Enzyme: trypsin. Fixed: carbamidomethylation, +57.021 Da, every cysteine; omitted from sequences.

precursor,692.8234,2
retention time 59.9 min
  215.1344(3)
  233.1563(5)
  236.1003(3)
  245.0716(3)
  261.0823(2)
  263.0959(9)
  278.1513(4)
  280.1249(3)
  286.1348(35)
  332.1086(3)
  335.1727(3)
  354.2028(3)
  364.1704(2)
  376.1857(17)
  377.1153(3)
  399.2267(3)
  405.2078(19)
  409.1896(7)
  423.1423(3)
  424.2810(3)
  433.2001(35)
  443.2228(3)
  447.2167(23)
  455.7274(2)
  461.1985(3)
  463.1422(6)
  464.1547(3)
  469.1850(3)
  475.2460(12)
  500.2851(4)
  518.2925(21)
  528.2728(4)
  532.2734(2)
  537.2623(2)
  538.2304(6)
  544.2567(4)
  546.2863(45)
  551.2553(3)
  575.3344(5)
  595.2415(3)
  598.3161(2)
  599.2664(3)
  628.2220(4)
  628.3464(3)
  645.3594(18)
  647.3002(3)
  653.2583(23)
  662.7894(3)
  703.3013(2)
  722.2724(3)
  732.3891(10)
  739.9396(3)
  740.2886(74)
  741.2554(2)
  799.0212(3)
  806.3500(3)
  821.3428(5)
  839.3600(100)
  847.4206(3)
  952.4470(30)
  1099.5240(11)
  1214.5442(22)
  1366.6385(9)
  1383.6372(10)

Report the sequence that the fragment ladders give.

Precursor record: m/z 692.8234 | charge 2+ | neutral mass 1383.632 Da.

For the y series, read from the C-terminus and start from water plus a proton (19.018):
y2 278.1513: +259.1335 = a mass that would fit K + M
y3 409.1896: +131.0383 = M
y4 538.2304: +129.0408 = E
y5 653.2583: +115.0279 = D
y6 740.2886: +87.0303 = S
y7 839.3600: +99.0714 = V
y8 952.4470: +113.0870 = L/I
y9 1099.5240: +147.0770 = F
y10 1214.5442: +115.0202 = D
Difference between MH+ and the last y ion: 170.10 = a mass that would fit A + V, or G + L/I

b ladder, read from the N-terminal end, beginning with a proton (1.007):
b 286.1348: +285.1275 = a mass that would fit E + R
b 433.2001: +147.0653 = F
b 546.2863: +113.0862 = L/I
b 645.3594: +99.0731 = V
b 732.3891: +87.0297 = S
b 847.4206: +115.0315 = D

What the steps support is [gap 170.10]DFLVSDEM[gap 259.1335]; they leave the rest open. Read L as L or I.

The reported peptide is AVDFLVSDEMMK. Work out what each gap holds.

The gap of 170.10 is AV, calculated 170.106.
The gap of 259.1335 is MK, calculated 259.135.
Peptide mass: 1383.641 Da (calculated).

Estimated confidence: 0.99
Peaks accounted for:
278.1513 y2
286.1348 b3
332.1086 internal SDE
376.1857 internal DFL
405.2078 a4
409.1896 y3
433.2001 b4
518.2925 a5
528.2728 b5-H2O
538.2304 y4
546.2863 b5
599.2664 y10-NH3++
645.3594 b6
653.2583 y5
722.2724 y6-H2O
732.3891 b7
740.2886 y6
821.3428 y7-H2O
839.3600 y7
847.4206 b8
952.4470 y8
1099.5240 y9
1214.5442 y10